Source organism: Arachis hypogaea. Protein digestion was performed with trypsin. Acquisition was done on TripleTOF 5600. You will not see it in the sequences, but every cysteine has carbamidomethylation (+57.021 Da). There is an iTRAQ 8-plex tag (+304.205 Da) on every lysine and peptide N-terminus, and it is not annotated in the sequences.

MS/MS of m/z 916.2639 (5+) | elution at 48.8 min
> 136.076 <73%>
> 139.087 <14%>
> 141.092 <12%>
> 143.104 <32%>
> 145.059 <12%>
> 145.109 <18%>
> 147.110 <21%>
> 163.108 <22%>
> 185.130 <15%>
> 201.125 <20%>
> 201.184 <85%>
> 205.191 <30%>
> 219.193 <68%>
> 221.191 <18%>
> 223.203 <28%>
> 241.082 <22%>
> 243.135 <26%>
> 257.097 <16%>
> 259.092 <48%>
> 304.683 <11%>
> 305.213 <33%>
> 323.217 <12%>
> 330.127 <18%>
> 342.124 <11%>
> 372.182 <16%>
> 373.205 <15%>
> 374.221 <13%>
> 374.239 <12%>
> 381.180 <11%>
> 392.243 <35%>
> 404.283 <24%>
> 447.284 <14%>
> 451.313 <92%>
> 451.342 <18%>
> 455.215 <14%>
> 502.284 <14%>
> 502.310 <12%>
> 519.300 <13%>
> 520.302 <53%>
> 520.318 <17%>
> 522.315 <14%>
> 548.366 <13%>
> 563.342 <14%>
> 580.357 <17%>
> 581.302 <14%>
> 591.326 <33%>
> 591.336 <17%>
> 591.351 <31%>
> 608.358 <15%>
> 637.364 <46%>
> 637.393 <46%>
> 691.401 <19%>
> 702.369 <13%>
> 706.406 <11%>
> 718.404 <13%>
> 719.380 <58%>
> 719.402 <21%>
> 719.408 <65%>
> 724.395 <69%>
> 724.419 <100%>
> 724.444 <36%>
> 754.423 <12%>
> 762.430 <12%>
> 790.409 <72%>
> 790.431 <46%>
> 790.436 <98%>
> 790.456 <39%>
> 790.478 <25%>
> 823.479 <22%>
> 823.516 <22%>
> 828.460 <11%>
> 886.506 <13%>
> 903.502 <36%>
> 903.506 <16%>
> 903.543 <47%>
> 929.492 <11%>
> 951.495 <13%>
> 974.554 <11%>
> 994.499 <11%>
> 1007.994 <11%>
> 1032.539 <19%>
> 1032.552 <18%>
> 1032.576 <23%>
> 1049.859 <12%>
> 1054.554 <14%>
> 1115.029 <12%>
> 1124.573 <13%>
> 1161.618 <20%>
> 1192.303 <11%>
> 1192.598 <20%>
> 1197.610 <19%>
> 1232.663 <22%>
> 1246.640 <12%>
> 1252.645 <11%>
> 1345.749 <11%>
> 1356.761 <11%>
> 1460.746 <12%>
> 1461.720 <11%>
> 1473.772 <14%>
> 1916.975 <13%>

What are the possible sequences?
SQAQALEEALDVDDLEADKRPEDLMLSYVSGEK [99%]

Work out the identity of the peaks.
136.076 imm. Y
305.213 tag ion
330.127 int EEA
342.124 int PED
392.243 b1
451.313 y1
455.215 int PEDL
502.284 b2-H2O
520.302 b2
563.342 a3
580.357 y2
591.336 b3
637.393 y3
691.401 a4
702.369 b4-NH3
706.406 y4-H2O
719.402 b4
724.419 y4
762.430 a5
790.436 b5
823.479 y5
886.506 b6-NH3
903.506 b6
1032.552 b7
1049.859 b23+++
1161.618 b8
1232.663 b9
1345.749 b10
1460.746 b11

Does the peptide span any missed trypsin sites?
n = 1; after K19.

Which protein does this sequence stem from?
Eukaryotic translation initiation factor 3 subunit A (Ahy_B06g081995, A0A444YMJ1), residues 105 to 137.

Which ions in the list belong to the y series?
y1, y2, y3, y4 and y5.